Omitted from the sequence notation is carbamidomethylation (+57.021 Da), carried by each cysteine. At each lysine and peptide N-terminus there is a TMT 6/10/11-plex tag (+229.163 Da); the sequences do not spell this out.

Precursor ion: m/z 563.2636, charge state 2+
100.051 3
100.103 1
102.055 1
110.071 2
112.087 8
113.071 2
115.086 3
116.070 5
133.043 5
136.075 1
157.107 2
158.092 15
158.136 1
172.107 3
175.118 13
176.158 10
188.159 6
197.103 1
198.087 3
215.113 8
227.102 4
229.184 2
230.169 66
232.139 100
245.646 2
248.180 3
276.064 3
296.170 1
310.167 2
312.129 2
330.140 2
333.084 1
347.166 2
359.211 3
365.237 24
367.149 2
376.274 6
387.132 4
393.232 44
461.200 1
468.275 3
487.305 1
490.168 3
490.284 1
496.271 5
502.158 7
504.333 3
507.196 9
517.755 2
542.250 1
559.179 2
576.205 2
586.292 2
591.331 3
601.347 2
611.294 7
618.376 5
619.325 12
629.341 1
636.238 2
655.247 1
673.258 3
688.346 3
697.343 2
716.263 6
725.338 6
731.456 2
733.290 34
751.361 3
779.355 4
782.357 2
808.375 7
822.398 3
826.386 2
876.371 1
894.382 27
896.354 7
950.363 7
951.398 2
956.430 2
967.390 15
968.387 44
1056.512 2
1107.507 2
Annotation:
m/z 175.12: y1 +R
m/z 232.14: y2 +G
m/z 347.17: y3 +D
m/z 507.20: y4 +C
m/z 636.24: y5 +E
m/z 733.29: y6 +P
m/z 367.15: y6^2
m/z 393.23: b1 +Y
m/z 490.28: b2 +P
m/z 619.33: b3 +E
m/z 779.36: b4 +C
m/z 894.38: b5 +D
m/z 951.40: b6 +G
m/z 157.11: y1-H2O
m/z 158.09: y1-NH3
m/z 215.11: y2-NH3
m/z 330.14: y3-NH3
m/z 490.17: y4-NH3
m/z 716.26: y6-NH3
m/z 876.37: b5-H2O
m/z 365.24: a1
m/z 591.33: a3
m/z 751.36: a4
m/z 227.10: internal PE
m/z 276.06: internal CD
m/z 333.08: internal CDG
m/z 387.13: internal PEC
m/z 502.16: internal PECD
m/z 559.18: internal PECDG
m/z 102.06: E immonium
m/z 112.09: R-NH3 immonium
m/z 133.04: C(cam) immonium
m/z 136.08: Y immonium
m/z 230.17: intact tag
Best match: YPECDGR
Certainty: confident, 99%
PTMs: only the fixed ones | Formula: C44[13C]4H73N12[15N]O16S | Calculated monoisotopic mass: 1124.5123 Da | Cleavages seen: 6 of 6 | Source protein: Tripeptidyl-peptidase 2 (NEMVEDRAFT_v1g176183, A7T1C0) | Measured neutral mass: 1124.513 Da

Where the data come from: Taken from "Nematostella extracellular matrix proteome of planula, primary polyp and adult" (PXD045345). Sample source (organism): Nematostella vectensis. Recorded for this sample: material: decellularized mesoglea (extracellular matrix). The proteins underwent trypsin digestion. MS used: Q Exactive.